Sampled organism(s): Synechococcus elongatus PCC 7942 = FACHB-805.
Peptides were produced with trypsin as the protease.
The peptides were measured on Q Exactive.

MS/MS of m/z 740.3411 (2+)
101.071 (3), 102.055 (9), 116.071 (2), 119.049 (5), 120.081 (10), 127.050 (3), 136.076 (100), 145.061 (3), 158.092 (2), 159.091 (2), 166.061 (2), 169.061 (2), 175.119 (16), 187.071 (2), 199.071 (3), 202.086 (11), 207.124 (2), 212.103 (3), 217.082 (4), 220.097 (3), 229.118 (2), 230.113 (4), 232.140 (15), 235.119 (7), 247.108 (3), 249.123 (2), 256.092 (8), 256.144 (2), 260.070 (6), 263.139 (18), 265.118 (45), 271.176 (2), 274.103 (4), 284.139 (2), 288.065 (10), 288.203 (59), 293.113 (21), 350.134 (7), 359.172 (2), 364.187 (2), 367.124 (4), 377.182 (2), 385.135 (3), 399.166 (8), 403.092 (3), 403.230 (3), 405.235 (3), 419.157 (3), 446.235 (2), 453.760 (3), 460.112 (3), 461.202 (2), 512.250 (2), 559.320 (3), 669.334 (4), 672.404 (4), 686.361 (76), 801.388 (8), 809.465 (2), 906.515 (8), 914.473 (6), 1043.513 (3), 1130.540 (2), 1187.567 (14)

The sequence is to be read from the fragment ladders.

The precursor appears at m/z 740.3411 with charge 2+; its neutral mass is 1478.668 Da.

y fragments, read from the C-terminus, starting with one water and one proton (19.018):
y1 175.119: +156.101 = R
y2 288.203: +113.084 = L/I
y3 403.230: +115.027 = D
y5 686.361: +283.131 = a gap (could be P + W, in either order)
y6 801.388: +115.027 = D
y7 914.473: +113.085 = L/I
y8 1043.513: +129.040 = E
y9 1130.540: +87.027 = S
y10 1187.567: +57.027 = G
The last y ion falls 292.11 short of MH+, which corresponds to a gap (could be E + Y, in either order)

b series, read from the N-terminus, beginning at a proton (1.007):
b2 293.113: +292.106 = a gap (could be E + Y, in either order)
b3 350.134: +57.021 = G

Sequence with mass gaps: <gap 292.106>GSELD<gap 283.131>DLR. L is written for L/I.

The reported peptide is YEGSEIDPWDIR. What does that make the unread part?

292.106 = YE (calculated 292.106)
283.131 = PW (calculated 283.132)
Peptide mass: 1478.668 Da (calculated).

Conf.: firm, 99%
What each peak is: 102.055 is immonium E; 127.050 is internal GS-18; 136.076 is immonium Y; 145.061 is internal GS; 158.092 is y1-17; 159.091 is immonium W; 169.061 is internal EG-18; 175.119 is y1; 187.071 is internal EG; 199.071 is internal SE-18; 217.082 is internal SE; 229.118 is internal ID; 256.092 is internal EGS-18; 256.144 is internal PW-28; 265.118 is a2; 271.176 is y2-17; 274.103 is internal EGS; 284.139 is internal PW; 288.203 is y2; 293.113 is b2; 350.134 is b3; 399.166 is internal DPW; 403.230 is y3; 419.157 is b4-18; 512.250 is internal IDPW; 669.334 is y5-17; 686.361 is y5; 801.388 is y6; 914.473 is y7; 1043.513 is y8; 1130.540 is y9; 1187.567 is y10